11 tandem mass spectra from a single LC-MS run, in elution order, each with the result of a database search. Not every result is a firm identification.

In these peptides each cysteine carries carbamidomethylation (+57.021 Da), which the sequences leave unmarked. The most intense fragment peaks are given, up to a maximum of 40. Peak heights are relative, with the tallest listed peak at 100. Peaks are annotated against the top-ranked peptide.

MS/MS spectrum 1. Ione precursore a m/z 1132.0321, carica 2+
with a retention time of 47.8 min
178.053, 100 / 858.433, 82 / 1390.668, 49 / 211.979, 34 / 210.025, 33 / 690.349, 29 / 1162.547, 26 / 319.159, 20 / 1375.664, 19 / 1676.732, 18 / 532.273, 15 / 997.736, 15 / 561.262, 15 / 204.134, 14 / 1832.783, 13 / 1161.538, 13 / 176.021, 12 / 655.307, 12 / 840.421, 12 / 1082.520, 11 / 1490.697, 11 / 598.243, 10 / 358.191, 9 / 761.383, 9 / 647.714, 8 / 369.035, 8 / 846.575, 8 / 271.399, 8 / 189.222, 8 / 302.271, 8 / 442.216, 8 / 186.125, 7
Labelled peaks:
204.13  y2
319.16  y3
532.27  y5
690.35  y7
761.38  y8
858.43  y9
1161.54  y12
186.13  y2-H2O
840.42  y9-H2O
1082.52  b13-H2O
1162.55  y12 M+1
Putative peptide: SALGTGVDADGGVDSTPAGTNVDGK at M+2, highly likely, 90%
PTMs: none | Monoisotopic mass: 2260.0455 Da | Neutral mass: 2262.050 Da (M+2 peak)

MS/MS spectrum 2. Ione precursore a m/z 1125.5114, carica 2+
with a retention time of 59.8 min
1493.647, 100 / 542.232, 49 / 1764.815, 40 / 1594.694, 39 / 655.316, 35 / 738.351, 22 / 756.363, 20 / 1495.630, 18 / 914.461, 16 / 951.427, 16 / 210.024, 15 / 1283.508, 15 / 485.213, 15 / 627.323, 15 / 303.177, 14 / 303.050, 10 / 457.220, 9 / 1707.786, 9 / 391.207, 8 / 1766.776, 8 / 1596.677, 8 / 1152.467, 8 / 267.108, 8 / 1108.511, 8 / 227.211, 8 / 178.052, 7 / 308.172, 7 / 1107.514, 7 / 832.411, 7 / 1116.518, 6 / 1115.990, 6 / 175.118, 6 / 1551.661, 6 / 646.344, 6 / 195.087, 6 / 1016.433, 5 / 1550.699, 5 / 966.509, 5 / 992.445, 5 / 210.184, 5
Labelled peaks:
175.12  y1
303.18  y2
646.34  y5
832.41  y7
992.45  y8
1152.47  y9
1283.51  y10
1493.65  y12
1594.69  y13
1707.79  y14
1764.82  y15
951.43  y16(2+)
485.21  b4
542.23  b5
655.32  b6
756.36  b7
966.51  b9
738.35  b7-H2O
457.22  a4
627.32  a6
1115.99  prec-H2O(2+)
195.09  internal-HG
267.11  internal-EH
308.17  internal-HGI
Putative peptide: AFEHGITPIMCCGETLEQR at M+1, almost certain, 99%
PTMs: only the fixed ones | Monoisotopic mass: 2248.0075 Da | Neutral mass: 2249.008 Da (M+1 peak)

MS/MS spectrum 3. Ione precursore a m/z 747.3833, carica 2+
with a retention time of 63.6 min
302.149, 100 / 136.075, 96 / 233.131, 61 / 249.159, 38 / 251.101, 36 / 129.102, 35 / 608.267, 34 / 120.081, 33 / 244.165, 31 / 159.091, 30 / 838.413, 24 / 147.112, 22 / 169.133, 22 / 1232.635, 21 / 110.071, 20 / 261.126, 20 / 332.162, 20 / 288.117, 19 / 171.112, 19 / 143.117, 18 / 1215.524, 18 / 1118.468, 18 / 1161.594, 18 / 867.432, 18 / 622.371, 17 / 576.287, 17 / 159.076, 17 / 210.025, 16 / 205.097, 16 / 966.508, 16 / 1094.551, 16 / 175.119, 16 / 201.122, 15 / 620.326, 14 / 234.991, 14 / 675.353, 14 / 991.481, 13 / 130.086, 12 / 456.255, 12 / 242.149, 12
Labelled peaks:
147.11  y1
620.33  y6
991.48  y9
1161.59  y11
1232.64  y12
261.13  b2
332.16  b3
129.10  y1-H2O
130.09  y1-NH3
233.13  a2
Putative peptide: M[+15.9949]IAGLEEISDGTLK at M+1, highly likely, 85%; or another sequence or form, less likely, 15%
PTMs: oxidation on M1 | Monoisotopic mass: 1491.7491 Da | Neutral mass: 1492.752 Da (M+1 peak)

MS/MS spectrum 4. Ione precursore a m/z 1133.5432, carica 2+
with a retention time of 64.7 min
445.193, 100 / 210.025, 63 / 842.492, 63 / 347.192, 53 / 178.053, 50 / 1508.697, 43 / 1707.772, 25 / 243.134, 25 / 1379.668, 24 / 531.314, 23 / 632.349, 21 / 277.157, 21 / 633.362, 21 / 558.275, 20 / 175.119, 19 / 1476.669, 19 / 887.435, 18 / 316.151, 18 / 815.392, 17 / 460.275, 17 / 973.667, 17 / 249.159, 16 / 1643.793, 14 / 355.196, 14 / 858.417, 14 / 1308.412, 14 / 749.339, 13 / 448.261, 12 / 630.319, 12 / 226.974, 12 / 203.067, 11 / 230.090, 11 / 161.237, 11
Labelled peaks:
347.19  y3
460.28  y4
531.31  y5
842.49  y8
1379.67  y12
1508.70  y13
1707.77  y15
203.07  b2
316.15  b3
445.19  b4
558.28  b5
1643.79  y15-CH4SO
243.13  internal-IE
Putative peptide: SDIEIAQECTM[+15.9949]Q[+0.9840]PITAIAEK at M+1, highly likely, 90%
PTMs: oxidation on M11 and deamidation on Q12 | Monoisotopic mass: 2264.0552 Da | Neutral mass: 2265.072 Da (M+1 peak)

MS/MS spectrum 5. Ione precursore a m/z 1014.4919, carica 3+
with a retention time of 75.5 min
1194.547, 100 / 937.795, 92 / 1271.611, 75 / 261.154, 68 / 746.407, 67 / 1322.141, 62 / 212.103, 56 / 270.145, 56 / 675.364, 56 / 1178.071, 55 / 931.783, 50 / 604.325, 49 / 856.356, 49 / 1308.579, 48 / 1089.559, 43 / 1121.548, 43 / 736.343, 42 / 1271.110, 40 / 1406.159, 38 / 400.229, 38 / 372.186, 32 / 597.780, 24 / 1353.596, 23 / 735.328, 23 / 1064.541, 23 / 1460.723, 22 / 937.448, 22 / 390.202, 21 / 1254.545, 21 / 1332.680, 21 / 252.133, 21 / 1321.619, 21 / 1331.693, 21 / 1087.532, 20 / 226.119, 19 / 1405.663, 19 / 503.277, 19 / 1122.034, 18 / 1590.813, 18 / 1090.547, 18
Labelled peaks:
856.36  y7
1194.55  y11
597.78  y11(2+)
1087.53  b10
Putative peptide: LPYEDALDGISNTQTINPGALGHNDEER at M+2, about even, 55%; or another sequence or form, about even, 45%
Neutral mass: 3040.454 Da (M+2 peak)

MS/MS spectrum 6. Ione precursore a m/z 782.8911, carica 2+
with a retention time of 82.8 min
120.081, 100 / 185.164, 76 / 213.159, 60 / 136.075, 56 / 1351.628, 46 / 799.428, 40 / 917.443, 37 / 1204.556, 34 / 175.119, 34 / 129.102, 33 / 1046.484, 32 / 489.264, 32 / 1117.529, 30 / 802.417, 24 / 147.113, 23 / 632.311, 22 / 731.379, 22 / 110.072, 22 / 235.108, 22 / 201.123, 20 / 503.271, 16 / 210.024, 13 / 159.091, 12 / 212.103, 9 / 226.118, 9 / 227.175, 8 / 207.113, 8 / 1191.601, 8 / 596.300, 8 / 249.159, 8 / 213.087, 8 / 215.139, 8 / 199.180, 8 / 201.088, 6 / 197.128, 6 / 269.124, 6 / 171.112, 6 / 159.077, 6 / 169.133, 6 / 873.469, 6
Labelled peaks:
175.12  y1
632.31  y5
731.38  y6
802.42  y7
917.44  y8
1204.56  y11
1351.63  y12
213.16  b2
185.16  a2
171.11  internal-AV
201.09  internal-AE
120.08  imm. F
159.09  imm. W
Putative peptide: IVFTADDAVAWAER at M+1, almost certain, 99%
PTMs: none | Monoisotopic mass: 1562.7729 Da | Neutral mass: 1563.768 Da (M+1 peak)

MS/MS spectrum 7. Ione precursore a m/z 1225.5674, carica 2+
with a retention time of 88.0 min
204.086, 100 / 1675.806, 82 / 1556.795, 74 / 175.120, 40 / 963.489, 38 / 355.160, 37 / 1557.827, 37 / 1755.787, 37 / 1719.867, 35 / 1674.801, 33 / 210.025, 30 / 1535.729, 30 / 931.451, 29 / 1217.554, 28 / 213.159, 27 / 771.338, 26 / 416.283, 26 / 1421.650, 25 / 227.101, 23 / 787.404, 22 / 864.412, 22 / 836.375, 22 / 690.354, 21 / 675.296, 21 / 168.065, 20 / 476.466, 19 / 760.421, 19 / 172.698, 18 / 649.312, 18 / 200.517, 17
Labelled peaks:
175.12  y1
690.35  y6
864.41  y8
963.49  y9
1535.73  y14
1755.79  y16
Putative peptide: ASATESFGYNTDEIVSSDIVGMR at M+1, highly likely, 90%
PTMs: none | Monoisotopic mass: 2448.1115 Da | Neutral mass: 2449.120 Da (M+1 peak)

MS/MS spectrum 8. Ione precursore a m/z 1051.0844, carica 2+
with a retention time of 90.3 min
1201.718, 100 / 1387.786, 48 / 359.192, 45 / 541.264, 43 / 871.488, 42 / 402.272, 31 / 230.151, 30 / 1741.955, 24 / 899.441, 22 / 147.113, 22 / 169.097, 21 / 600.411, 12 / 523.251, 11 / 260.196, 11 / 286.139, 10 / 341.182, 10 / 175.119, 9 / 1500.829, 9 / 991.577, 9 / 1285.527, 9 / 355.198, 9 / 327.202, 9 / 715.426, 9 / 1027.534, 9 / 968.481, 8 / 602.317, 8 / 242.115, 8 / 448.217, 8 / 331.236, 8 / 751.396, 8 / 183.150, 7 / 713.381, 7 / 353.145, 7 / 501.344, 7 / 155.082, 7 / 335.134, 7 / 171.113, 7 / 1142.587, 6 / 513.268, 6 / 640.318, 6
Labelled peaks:
147.11  y1
260.20  y2
331.24  y3
402.27  y4
501.34  y5
600.41  y6
715.43  y7
991.58  y9
1201.72  y11
1387.79  y13
1741.96  y17
871.49  y17(2+)
230.15  b2
359.19  b3
513.27  b5
713.38  b7
899.44  b9
341.18  b3-H2O
155.08  internal-PG
171.11  internal-LG
242.12  internal-PGS
355.20  internal-KEP
541.26  internal-PGSLGE
602.32  internal-PLYLD
Putative peptide: TKEPGSLGEPLYLDVVAALK at M+1, almost certain, 99%
PTMs: none | Monoisotopic mass: 2099.1514 Da | Neutral mass: 2100.154 Da (M+1 peak)

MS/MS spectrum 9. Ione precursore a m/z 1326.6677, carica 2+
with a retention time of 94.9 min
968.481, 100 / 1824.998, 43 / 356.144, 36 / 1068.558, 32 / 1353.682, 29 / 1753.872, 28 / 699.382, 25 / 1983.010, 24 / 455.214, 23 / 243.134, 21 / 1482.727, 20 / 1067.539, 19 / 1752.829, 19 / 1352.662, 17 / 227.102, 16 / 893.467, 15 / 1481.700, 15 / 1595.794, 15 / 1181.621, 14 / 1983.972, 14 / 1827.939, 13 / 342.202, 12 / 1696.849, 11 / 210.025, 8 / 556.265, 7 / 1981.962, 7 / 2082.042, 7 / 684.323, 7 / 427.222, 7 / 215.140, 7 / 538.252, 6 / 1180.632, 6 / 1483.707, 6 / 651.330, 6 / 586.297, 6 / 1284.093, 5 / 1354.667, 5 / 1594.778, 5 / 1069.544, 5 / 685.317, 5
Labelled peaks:
586.30  y4
699.38  y5
968.48  y8
1067.54  y9
1180.63  y10
1352.66  y12
1481.70  y13
1981.96  y18
215.14  b2
651.33  b6-H2O
356.14  internal-PEE
455.21  internal-PEEV
Putative peptide: TLPEEVTQGTLEGDIVPGDITFYR at M+2, highly likely, 85%; or another sequence or form, less likely, 15%
PTMs: none | Monoisotopic mass: 2649.3174 Da | Neutral mass: 2651.321 Da (M+2 peak)

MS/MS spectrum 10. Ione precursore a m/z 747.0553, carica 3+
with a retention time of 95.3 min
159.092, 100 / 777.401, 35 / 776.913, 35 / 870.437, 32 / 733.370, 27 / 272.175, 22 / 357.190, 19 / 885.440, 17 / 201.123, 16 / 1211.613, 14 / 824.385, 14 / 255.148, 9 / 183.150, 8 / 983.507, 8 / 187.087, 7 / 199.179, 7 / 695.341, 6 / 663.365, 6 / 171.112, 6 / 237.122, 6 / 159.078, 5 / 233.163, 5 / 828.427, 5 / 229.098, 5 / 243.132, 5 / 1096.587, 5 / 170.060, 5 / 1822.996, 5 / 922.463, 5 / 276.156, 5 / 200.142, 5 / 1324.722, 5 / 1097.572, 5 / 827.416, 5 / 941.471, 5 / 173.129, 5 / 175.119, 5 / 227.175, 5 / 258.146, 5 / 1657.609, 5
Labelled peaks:
276.16  y2
733.37  y7
870.44  y8
983.51  y9
1096.59  y10
1211.61  y11
1324.72  y12
776.91  y14(2+)
827.42  y15(2+)
941.47  y17(2+)
171.11  b2
357.19  b3
258.15  y2-H2O
159.08  internal-GT
199.18  internal-LL-CO
227.18  internal-LL
229.10  internal-PM
243.13  internal-IE
159.09  imm. W
Putative peptide: AVWLDTPMIDLLHGEGTIEK at M+1, almost certain, 99%
PTMs: none | Monoisotopic mass: 2237.1402 Da | Neutral mass: 2238.144 Da (M+1 peak)

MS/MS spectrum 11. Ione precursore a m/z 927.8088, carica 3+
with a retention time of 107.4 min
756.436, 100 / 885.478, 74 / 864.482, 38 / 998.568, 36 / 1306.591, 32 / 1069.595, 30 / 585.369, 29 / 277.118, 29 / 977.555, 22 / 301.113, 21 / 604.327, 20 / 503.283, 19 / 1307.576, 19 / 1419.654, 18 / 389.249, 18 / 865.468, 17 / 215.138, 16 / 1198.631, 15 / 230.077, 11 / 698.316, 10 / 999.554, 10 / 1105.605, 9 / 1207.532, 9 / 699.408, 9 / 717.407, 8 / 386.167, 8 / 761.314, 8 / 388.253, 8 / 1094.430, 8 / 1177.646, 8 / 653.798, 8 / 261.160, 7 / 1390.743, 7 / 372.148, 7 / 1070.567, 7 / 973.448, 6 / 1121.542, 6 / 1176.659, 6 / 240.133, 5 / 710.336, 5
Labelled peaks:
388.25  y3
503.28  y4
604.33  y5
717.41  y6
864.48  y7
977.56  y8
1105.61  y9
1176.66  y10
1390.74  y12
230.08  b2
301.11  b3
372.15  b4
699.41  y6-H2O
698.32  b8-H2O
973.45  b10-H2O
Putative peptide: DNAAATTAFQNGDIDVAQIFITDLQK at M+1, more likely than not, 65%; or DNAAATTAFQN[+0.9840]GDIDVAQIFITDLQK, less likely, 25%
Neutral mass: 2780.405 Da (M+1 peak)

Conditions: Cleaved with trypsin. Which instrument? Q Exactive HF.